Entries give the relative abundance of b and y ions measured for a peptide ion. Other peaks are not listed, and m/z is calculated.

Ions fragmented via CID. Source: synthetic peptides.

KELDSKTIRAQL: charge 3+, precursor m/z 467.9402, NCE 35
(458.78, 100.0) y8^2
(486.26, 46.0) b4
(701.38, 33.2) b6
(701.43, 33.2) y6
(637.36, 26.3) y11^2
(487.30, 14.9) y4
(600.38, 12.5) y5
(635.86, 10.6) b11^2
(572.84, 6.9) y10^2
(573.29, 6.8) b5
(351.20, 4.9) b6^2
(351.22, 4.9) y6^2
(371.23, 4.8) b3
(536.31, 1.6) b9^2
(415.27, 1.6) y7^2
(516.30, 1.6) y9^2
(571.83, 1.5) b10^2
(258.14, 1.4) b2
(331.20, 0.8) y3
(260.16, 0.5) y2
(458.26, 0.4) b8^2
(300.70, 0.3) y5^2
(916.56, 0.2) y8
(829.53, 0.2) y7
(802.43, 0.1) b7
(244.15, 0.1) y4^2
(1142.65, 0.1) b10
(132.10, 0.1) y1
(287.15, 0.1) b5^2
(1031.58, 0.1) y9
(186.12, 0.1) b3^2
(1144.67, 0.1) y10
(915.51, 0.1) b8

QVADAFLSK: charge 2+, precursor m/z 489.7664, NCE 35
(565.33, 100.0) y5
(751.40, 89.5) y7
(376.20, 65.8) y7^2
(347.23, 63.9) y3
(234.14, 55.7) y2
(494.30, 55.5) y4
(680.36, 54.1) y6
(228.13, 17.2) b2
(147.11, 7.0) y1
(850.47, 4.0) y8
(299.17, 3.9) b3
(425.74, 3.7) y8^2
(832.42, 3.4) b8
(414.20, 3.3) b4
(283.17, 2.5) y5^2
(745.39, 2.3) b7
(340.68, 1.7) y6^2
(632.30, 0.8) b6
(485.24, 0.1) b5

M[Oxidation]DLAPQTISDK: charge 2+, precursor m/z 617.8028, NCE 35
(788.41, 100.0) y7
(859.45, 45.7) y8
(376.15, 39.7) b3
(447.19, 39.1) b4
(263.07, 13.5) b2
(349.17, 12.0) y3
(972.54, 11.5) y9
(886.43, 10.1) b8
(563.30, 5.2) y5
(973.47, 4.9) b9
(462.26, 3.3) y4
(1088.49, 2.2) b10
(773.35, 1.6) b7
(394.71, 1.6) y7^2
(1087.56, 1.5) y10
(672.30, 1.3) b6
(430.23, 1.3) y8^2
(691.36, 1.0) y6
(262.14, 0.9) y2
(544.24, 0.6) b5
(544.29, 0.6) y10^2
(486.77, 0.4) y9^2
(282.16, 0.2) y5^2
(346.18, 0.1) y6^2

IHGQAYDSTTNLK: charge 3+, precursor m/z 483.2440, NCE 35
(471.23, 100.0) y8^2
(393.18, 15.6) b7^2
(335.67, 12.0) b6^2
(475.29, 8.5) y4
(778.39, 8.4) y7
(436.70, 8.1) b8^2
(663.37, 7.8) y6
(507.27, 6.1) b5
(576.34, 4.4) y5
(670.33, 4.3) b6
(389.70, 3.5) y7^2
(332.19, 3.2) y6^2
(785.36, 2.6) b7
(651.31, 1.3) b12^2
(374.24, 1.2) y3
(537.75, 1.0) b10^2
(594.77, 0.9) b11^2
(251.15, 0.7) b2
(260.20, 0.6) y2
(288.67, 0.6) y5^2
(599.29, 0.5) y11^2
(506.75, 0.3) y9^2
(308.17, 0.2) b3
(872.39, 0.2) b8
(254.14, 0.2) b5^2
(238.15, 0.1) y4^2
(941.46, 0.1) y8
(667.82, 0.1) y12^2
(147.11, 0.1) y1
(218.62, 0.1) b4^2

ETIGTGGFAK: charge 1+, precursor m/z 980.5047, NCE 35
(637.33, 100.0) y7
(750.41, 65.0) y8
(851.46, 59.9) y9
(580.31, 53.1) y6
(479.26, 46.3) y5
(422.24, 23.6) y4
(365.22, 16.1) y3
(834.40, 13.3) b9
(616.29, 10.1) b7
(763.36, 9.4) b8
(559.27, 4.9) b6
(401.20, 3.9) b4
(502.25, 2.6) b5

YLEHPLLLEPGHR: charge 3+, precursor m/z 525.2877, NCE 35
(466.25, 100.0) y4
(516.30, 69.5) y9^2
(649.35, 48.6) y11^2
(233.63, 33.3) y4^2
(554.81, 32.7) b9^2
(490.28, 20.6) b8^2
(595.29, 17.8) y5
(866.48, 16.9) b7
(277.15, 16.4) b2
(1108.60, 16.2) b9
(433.74, 11.4) b7^2
(640.31, 10.9) b5
(584.83, 10.6) y10^2
(979.56, 9.9) b8
(369.20, 9.6) y3
(705.90, 8.8) y12^2
(708.38, 7.3) y6
(753.39, 5.0) b6
(406.20, 4.4) b3
(411.24, 4.3) y7^2
(821.46, 4.1) y7
(543.26, 4.1) b4
(354.69, 4.0) y6^2
(175.12, 4.0) y1
(700.37, 3.3) b12^2
(185.10, 3.1) y3^2
(312.18, 3.1) y2
(1031.60, 2.3) y9
(631.84, 1.9) b11^2
(298.15, 1.8) y5^2
(377.20, 1.7) b6^2
(272.13, 1.2) b4^2
(934.55, 0.6) y8

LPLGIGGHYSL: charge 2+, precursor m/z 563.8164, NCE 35
(498.27, 100.0) b10^2
(507.27, 97.4) y10^2
(633.30, 43.7) y6
(803.40, 39.7) y8
(745.44, 36.9) b8
(454.75, 27.4) b9^2
(916.49, 22.8) y9
(494.33, 22.8) b5
(746.38, 20.9) y7
(908.50, 15.9) b9
(381.25, 14.9) b4
(373.22, 12.6) b8^2
(373.70, 12.6) y7^2
(211.14, 11.7) b2
(382.20, 9.5) y3
(458.75, 8.8) y9^2
(219.13, 8.6) y2
(324.23, 8.2) b3
(1013.54, 6.4) y10
(576.28, 4.6) y5
(995.53, 3.8) b10
(519.26, 3.6) y4
(551.36, 3.0) b6
(608.38, 1.8) b7
(317.15, 1.6) y6^2
(402.21, 0.2) y8^2

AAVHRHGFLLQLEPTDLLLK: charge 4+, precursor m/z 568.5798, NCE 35
(799.49, 100.0) y7
(736.91, 86.5) b13^2
(400.25, 64.6) y7^2
(615.85, 56.4) b11^2
(800.47, 50.7) y14^2
(448.59, 35.8) b12^3
(672.37, 33.3) b6
(672.39, 33.3) b12^2
(410.90, 23.8) b11^3
(486.36, 10.2) y4
(551.82, 8.3) b10^2
(495.28, 4.1) b9^2
(928.53, 2.8) y8
(702.44, 2.6) y6
(464.77, 2.2) y8^2
(521.31, 2.2) y9^2
(523.96, 1.8) b14^3
(557.64, 1.7) b15^3
(601.39, 1.7) y5
(1041.62, 1.4) y9
(633.68, 0.8) b17^3
(260.20, 0.7) y2
(1006.56, 0.6) b18^2
(710.41, 0.6) y18^3
(373.28, 0.5) y3
(729.39, 0.5) b7
(893.47, 0.4) b16^2
(438.73, 0.4) b8^2
(368.21, 0.2) b10^3
(242.15, 0.2) b3
(641.88, 0.2) y11^2
(950.02, 0.2) b17^2
(677.39, 0.2) y17^3
(876.46, 0.2) b8
(535.31, 0.1) b5
(268.16, 0.1) b5^2
(585.34, 0.1) y10^2
(379.21, 0.1) b4
(989.54, 0.1) b9
(187.14, 0.1) y3^2
(698.43, 0.1) y12^2
(330.52, 0.1) b9^3
(785.44, 0.1) b14^2
(771.96, 0.1) y13^2
(1102.63, 0.1) b10
(1015.58, 0.1) y17^2

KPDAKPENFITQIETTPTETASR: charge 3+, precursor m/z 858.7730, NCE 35
(761.38, 100.0) y7
(741.90, 82.5) b13^2
(1092.52, 70.2) y10
(806.42, 63.0) b14^2
(963.47, 50.6) y9
(685.36, 33.6) b12^2
(1205.60, 24.8) y11
(1140.60, 14.7) b10
(847.93, 12.1) y15^2
(570.81, 10.3) b10^2
(1434.71, 7.8) y13
(540.31, 6.4) b5
(1018.00, 6.4) y18^2
(1241.65, 6.0) b11
(1333.66, 5.7) y12
(1223.61, 5.6) y22^2
(434.24, 5.1) y4
(412.22, 5.1) b4
(341.18, 4.7) b3
(621.33, 4.6) b11^2
(766.41, 4.0) b7
(880.45, 3.9) b8
(667.33, 3.8) y12^2
(1121.57, 3.8) b20^2
(664.33, 3.7) y6
(1027.52, 3.6) b9
(381.19, 3.2) y7^2
(717.86, 2.9) y13^2
(1369.71, 2.8) b12
(603.30, 2.7) y11^2
(1006.52, 2.3) b18^2
(862.43, 2.0) y8
(956.00, 1.9) b17^2
(431.72, 1.8) y8^2
(563.28, 1.7) y5
(774.40, 1.6) y14^2
(1482.80, 1.6) b13
(514.26, 1.6) b9^2
(1611.84, 1.3) b14
(333.19, 1.2) y3
(262.15, 1.0) y2
(1547.79, 0.8) y14
(482.24, 0.6) y9^2
(969.48, 0.5) y17^2
(637.37, 0.5) b6
(282.14, 0.4) y5^2
(1813.93, 0.3) b16
(904.95, 0.3) y16^2
(1694.86, 0.3) y15
(440.73, 0.2) b8^2
(270.66, 0.1) b5^2
(332.67, 0.1) y6^2
(319.19, 0.1) b6^2

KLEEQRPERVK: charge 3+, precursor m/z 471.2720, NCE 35
(642.36, 100.0) y10^2
(456.77, 44.5) y7^2
(585.81, 40.3) y9^2
(633.35, 17.9) b10^2
(392.72, 8.2) b6^2
(392.74, 8.2) y6^2
(521.29, 7.1) y8^2
(500.27, 5.5) b4
(628.33, 3.3) b5
(628.38, 3.3) y5
(402.28, 1.1) y3
(242.19, 1.1) b2
(371.23, 1.0) b3
(531.32, 0.8) y4
(583.82, 0.8) b9^2
(441.25, 0.5) b7^2
(246.18, 0.3) y2
(314.67, 0.3) b5^2
(314.69, 0.3) y5^2
(784.43, 0.2) b6
(784.48, 0.2) y6
(147.11, 0.1) y1
(1010.53, 0.1) b8
(186.12, 0.1) b3^2
(1166.63, 0.1) b9

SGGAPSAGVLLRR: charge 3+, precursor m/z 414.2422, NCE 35
(484.80, 100.0) y9^2
(548.83, 59.2) y11^2
(273.12, 12.8) b4
(577.34, 11.7) y12^2
(202.08, 7.3) b3
(520.32, 6.0) y10^2
(145.06, 3.9) b2
(436.28, 0.6) y8^2
(392.76, 0.4) y7^2
(528.24, 0.3) b7
(370.17, 0.3) b5
(328.73, 0.2) y5^2
(357.24, 0.2) y6^2
(533.80, 0.1) b12^2
(175.12, 0.1) y1
(457.20, 0.1) b6
(557.39, 0.1) y4
(279.20, 0.1) y4^2
(331.22, 0.1) y2
(444.30, 0.1) y3
(585.26, 0.1) b8
(684.33, 0.1) b9
(656.46, 0.1) y5
(713.48, 0.1) y6
(797.42, 0.1) b10

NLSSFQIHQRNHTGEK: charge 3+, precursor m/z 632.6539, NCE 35
(834.91, 100.0) y14^2
(791.40, 19.2) y13^2
(747.88, 5.6) y12^2
(228.13, 2.9) b2
(674.35, 2.4) y11^2
(875.42, 2.2) b15^2
(553.78, 2.1) y9^2
(606.32, 1.5) b10^2
(485.25, 1.4) y8^2
(610.32, 1.4) y10^2
(891.46, 1.4) y15^2
(528.27, 1.0) b9^2
(315.17, 0.6) b3
(731.87, 0.5) b12^2
(571.28, 0.4) y5
(927.47, 0.4) b8
(434.22, 0.4) y4
(421.22, 0.4) y7^2
(286.15, 0.3) y5^2
(333.18, 0.3) y3
(810.90, 0.3) b14^2
(841.43, 0.3) y7
(343.17, 0.3) y6^2
(790.41, 0.3) b7
(685.33, 0.3) y6
(663.34, 0.3) b11^2
(677.33, 0.2) b6
(549.27, 0.2) b5
(402.20, 0.2) b4
(969.49, 0.2) y8
(276.16, 0.1) y2
(1055.53, 0.1) b9
(464.24, 0.1) b8^2
(1106.54, 0.1) y9
(1219.63, 0.1) y10
(1211.63, 0.1) b10